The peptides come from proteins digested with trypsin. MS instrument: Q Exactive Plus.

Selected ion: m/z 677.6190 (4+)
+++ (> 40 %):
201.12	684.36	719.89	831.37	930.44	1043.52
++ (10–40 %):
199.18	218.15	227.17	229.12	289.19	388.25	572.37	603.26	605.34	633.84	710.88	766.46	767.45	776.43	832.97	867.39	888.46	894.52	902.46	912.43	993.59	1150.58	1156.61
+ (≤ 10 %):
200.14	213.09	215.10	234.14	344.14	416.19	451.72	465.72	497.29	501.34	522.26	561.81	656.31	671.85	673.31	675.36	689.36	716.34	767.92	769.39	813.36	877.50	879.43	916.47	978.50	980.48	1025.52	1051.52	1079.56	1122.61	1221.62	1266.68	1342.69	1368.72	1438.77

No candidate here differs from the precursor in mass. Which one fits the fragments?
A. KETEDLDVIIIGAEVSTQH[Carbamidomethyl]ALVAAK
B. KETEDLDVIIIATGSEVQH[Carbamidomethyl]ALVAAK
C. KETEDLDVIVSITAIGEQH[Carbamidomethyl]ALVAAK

B, sequence KETEDLDVIIIATGSEVQH[Carbamidomethyl]ALVAAK. Totals of matched b and y ions: 20 for A, 27 for B and 18 for C.

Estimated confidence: 0.90
Fragment matches:
y2: 218.15
y3: 289.19
y4: 388.25
y5: 501.34
y6: 572.37
y7: 766.46
y8: 894.52
y9: 993.59
y9++: 497.29
y10++: 561.81
y11++: 605.34
y12: 1266.68
y12++: 633.84
y13++: 684.36
y14: 1438.77
y14++: 719.89
y15++: 776.43
y16++: 832.97
b5: 603.26
b6: 716.34
b7: 831.37
b7++: 416.19
b8: 930.44
b8++: 465.72
b9: 1043.52
b9++: 522.26
b10: 1156.61
y2-H2O: 200.14
y2-NH3: 201.12
y13-H2O++: 675.36
y14-H2O++: 710.88
y15-NH3++: 767.92
b7-H2O: 813.36
b8-H2O: 912.43
b9-H2O: 1025.52
II-CO internal: 199.18
DV internal: 215.10
II internal: 227.17
DL internal: 229.12
DLD internal: 344.14